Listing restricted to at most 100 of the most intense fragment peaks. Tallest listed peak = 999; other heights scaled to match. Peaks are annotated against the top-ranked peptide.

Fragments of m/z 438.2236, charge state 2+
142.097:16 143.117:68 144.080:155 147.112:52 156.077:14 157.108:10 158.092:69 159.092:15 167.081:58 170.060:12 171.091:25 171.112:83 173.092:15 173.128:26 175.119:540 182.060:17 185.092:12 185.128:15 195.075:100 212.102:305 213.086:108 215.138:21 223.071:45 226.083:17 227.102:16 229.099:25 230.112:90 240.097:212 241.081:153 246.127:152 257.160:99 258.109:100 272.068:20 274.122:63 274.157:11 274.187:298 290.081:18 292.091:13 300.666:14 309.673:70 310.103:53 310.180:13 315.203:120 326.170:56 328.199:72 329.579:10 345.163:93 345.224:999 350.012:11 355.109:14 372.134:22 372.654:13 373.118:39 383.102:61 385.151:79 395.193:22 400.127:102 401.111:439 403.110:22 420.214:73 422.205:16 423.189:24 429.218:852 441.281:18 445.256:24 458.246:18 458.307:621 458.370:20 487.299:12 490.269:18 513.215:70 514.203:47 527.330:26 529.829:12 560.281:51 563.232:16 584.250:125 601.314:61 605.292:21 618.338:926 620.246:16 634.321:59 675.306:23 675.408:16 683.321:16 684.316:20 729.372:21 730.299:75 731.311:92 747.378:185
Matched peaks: 175.119 is y1 +R, 274.187 is y2 +V, 345.224 is y3 +A, 458.307 is y4 +L, 618.338 is y5 +C[+57.0215], 309.673 is y5(2+), 747.378 is y6 +E, 258.109 is b2 +QE, 157.108 is y1-H2O, 158.092 is y1-NH3, 257.160 is y2-NH3, 328.199 is y3-NH3, 441.281 is y4-NH3, 601.314 is y5-NH3, 729.372 is y6-H2O, 240.097 is b2-H2O, 241.081 is b2-NH3, 400.127 is b3-H2O, 401.111 is b3-NH3, 513.215 is b4-H2O, 584.250 is b5-H2O, 683.321 is b6-H2O, 230.112 is a2, 429.218 is parent-H2O(2+), 143.117 is internal AV-CO, 171.112 is internal AV, 185.128 is internal LA, 246.127 is internal C[+57.0215]L-CO, 272.068 is internal EC[+57.0215]-H2O, 274.122 is internal C[+57.0215]L, 290.081 is internal EC[+57.0215]
Leading candidate: QEC[+57.0215]LAVR
How sure: 0.99
Modified residues: carbamidomethylation on C3 | Mass error: -0.5 ppm | Intensity explained: 73% | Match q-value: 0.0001 | Species: Bdellovibrio bacteriovorus | Precursor neutral mass: 874.433 Da | Residues the ladder does not order: none

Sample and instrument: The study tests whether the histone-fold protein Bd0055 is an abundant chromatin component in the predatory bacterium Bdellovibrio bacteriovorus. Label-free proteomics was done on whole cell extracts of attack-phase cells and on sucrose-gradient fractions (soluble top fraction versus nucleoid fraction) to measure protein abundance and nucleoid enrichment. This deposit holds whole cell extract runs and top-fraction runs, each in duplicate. Conditions of this sample: organism: Bdellovibrio bacteriovorus; material: cells; extract: whole cell extract; method: Q Exactive, HCD, 120 min gradient. Enzyme: trypsin. Note that fragmentation was by HCD.